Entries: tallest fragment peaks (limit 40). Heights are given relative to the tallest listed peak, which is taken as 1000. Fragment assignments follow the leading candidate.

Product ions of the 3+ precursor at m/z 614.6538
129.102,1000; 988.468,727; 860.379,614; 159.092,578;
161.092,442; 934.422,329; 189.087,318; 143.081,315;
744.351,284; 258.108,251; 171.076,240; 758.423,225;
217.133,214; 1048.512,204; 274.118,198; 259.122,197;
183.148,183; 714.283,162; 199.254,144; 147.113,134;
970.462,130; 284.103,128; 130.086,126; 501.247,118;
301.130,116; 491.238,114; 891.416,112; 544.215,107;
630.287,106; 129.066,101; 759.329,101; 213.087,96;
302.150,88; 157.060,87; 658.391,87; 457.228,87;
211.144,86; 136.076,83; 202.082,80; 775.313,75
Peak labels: 147.113 y1+, 658.391 y6+, 934.422 b7+, 129.102 y1-H2O+, 130.086 y1-NH3+, 136.076 Imm-Y
Putative peptide: RLEEYNELHALQAQK
Estimated confidence: possible
Neutral mass: 1840.940 Da

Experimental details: The sample under study is from Schistosoma mansoni. Recorded for this sample: material: esophageal fragment of adult worm; time: adult, 45 days after mouse infection. The peptides come from proteins digested with trypsin. The experiment used Q Exactive HF as its mass spectrometer.